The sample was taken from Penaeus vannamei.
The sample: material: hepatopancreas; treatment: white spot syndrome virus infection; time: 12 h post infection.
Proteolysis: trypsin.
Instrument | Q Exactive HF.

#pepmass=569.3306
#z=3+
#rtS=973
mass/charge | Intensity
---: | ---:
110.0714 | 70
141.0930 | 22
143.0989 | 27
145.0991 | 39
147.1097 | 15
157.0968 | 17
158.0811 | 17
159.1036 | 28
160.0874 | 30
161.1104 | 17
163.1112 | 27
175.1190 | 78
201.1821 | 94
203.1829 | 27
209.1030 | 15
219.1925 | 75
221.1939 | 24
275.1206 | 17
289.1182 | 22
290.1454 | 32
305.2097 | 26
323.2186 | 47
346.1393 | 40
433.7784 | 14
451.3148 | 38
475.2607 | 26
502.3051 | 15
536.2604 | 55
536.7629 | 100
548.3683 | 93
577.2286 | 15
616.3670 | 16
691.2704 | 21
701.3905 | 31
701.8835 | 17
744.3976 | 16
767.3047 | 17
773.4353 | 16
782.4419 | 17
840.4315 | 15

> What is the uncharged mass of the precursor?
In daltons, 1704.970, from (m/z − 1.00728) × 3.

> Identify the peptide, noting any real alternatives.
[iTRAQ8plex]-K[iTRAQ8plex]EHLDTAQR 0.95

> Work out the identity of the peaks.
175.1190: y1; 475.2607: y4; 840.4315: y7; 433.7784: b2^2; 502.3051: b3^2; 616.3670: b5^2; 110.0714: immonium H; 305.2097: cleaved tag

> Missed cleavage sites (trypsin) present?
1, after K1.